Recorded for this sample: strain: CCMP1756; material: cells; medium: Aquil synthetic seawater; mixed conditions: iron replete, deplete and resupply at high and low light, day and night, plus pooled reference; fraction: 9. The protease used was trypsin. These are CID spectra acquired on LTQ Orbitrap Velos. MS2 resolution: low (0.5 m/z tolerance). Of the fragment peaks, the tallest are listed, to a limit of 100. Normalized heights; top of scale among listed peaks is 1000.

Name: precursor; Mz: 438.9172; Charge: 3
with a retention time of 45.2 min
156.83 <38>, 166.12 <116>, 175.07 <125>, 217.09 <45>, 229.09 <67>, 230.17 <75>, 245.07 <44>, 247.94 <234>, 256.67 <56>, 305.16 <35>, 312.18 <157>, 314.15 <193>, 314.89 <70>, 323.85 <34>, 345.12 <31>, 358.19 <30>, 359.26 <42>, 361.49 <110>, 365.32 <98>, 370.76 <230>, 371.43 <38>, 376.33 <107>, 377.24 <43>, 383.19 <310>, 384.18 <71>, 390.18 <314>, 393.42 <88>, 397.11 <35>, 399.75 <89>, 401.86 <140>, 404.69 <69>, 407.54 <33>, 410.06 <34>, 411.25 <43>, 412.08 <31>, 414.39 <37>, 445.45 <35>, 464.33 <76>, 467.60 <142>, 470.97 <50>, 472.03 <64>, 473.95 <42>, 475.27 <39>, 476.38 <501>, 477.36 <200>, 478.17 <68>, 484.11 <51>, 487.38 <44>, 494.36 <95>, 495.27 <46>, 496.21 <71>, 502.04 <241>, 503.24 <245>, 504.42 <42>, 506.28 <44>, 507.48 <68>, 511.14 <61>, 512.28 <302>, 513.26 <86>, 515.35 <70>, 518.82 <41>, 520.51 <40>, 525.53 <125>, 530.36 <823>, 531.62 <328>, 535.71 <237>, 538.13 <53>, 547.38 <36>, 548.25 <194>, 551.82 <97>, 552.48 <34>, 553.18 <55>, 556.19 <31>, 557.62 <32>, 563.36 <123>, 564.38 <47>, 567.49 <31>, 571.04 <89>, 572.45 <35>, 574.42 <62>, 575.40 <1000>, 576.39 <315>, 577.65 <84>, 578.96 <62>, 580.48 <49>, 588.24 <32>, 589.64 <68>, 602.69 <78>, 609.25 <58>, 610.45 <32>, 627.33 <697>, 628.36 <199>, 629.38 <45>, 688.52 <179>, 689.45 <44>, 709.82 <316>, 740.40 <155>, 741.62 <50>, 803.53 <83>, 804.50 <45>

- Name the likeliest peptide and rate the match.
  * [TMT6plex]-FVVIDEAHR | near certain, 99%

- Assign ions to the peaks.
  b3+ at 575.40 | y5+ at 627.33 | b2+ at 476.38 | b3+ M+1 at 576.39 | y3+ at 383.19 | y4+ at 512.28 | y6++ at 370.76 | b2+ M+1 at 477.36 | y5+ M+1 at 628.36 | y5++ at 314.15 | b4+ at 688.52 | y2+ at 312.18 | y6+ at 740.40 | y1+ at 175.07 | b8++ at 571.04 | b5-H2O++ at 393.42 | y4+ M+1 at 513.26 | b5+ at 803.53 | y3+ M+1 at 384.18 | y4++ at 256.67 | b5+ M+1 at 804.50 | b4+ M+1 at 689.45 | a3+ at 547.38

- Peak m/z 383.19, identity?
  What appears at m/z 383.19 is y3+, namely the last 3 residues (AHR), charge 1+.

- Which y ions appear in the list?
  y1, y2, y3, y4, y5 and y6.